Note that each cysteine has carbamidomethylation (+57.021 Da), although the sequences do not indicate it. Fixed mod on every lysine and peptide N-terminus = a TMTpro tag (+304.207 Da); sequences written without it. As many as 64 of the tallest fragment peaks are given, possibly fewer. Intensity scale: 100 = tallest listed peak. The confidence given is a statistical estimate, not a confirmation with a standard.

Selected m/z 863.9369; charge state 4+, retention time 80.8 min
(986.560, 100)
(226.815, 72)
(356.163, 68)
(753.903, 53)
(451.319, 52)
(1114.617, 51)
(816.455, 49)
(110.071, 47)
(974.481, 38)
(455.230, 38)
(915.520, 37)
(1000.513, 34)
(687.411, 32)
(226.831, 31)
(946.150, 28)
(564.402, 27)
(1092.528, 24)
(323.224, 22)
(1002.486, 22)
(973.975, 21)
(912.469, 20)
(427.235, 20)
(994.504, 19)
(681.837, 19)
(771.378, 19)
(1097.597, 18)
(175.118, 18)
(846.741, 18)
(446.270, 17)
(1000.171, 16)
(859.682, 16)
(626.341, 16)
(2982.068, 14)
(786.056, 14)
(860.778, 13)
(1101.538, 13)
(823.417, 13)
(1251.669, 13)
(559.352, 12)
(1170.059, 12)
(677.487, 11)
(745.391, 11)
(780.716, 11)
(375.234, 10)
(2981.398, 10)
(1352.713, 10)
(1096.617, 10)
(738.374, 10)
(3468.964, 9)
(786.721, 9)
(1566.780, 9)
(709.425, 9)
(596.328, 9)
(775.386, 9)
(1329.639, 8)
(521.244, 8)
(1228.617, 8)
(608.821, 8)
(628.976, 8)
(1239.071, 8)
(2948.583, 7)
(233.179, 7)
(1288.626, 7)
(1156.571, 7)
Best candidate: Q(-17.03)IMVYTHDSIGLGEDGPTHQAVEQLASLR
Certainty: tentative
Explained peaks:
| m/z | ion |
|---|---|
| 110.071 | imm. H |
| 175.118 | y1+ |
| 375.234 | y3+ |
| 446.270 | y4+ |
| 559.352 | y5+ |
| 626.341 | y11++ |
| 681.837 | b9++ |
| 687.411 | y6+ |
| 738.374 | b10++ |
| 745.391 | y14-NH3++ |
| 753.903 | y14++ |
| 816.455 | y7+ |
| 846.741 | b21+++ |
| 859.682 | precursor-NH3++++ |
| 915.520 | y8+ |
| 973.975 | b15++ |
| 974.481 | b15++ 13C |
| 986.560 | y9+ |
| 1002.486 | b16++ |
| 1092.528 | b18-H2O++ |
| 1096.617 | y10-H2O+ |
| 1097.597 | y10-NH3+ |
| 1101.538 | b18++ |
| 1114.617 | y10+ |
| 1170.059 | b19++ |
| 1251.669 | y11+ |
| 1352.713 | y12+ |

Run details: Digestion of the proteins employed trypsin. The experiment used Orbitrap Fusion Lumos as its mass spectrometer.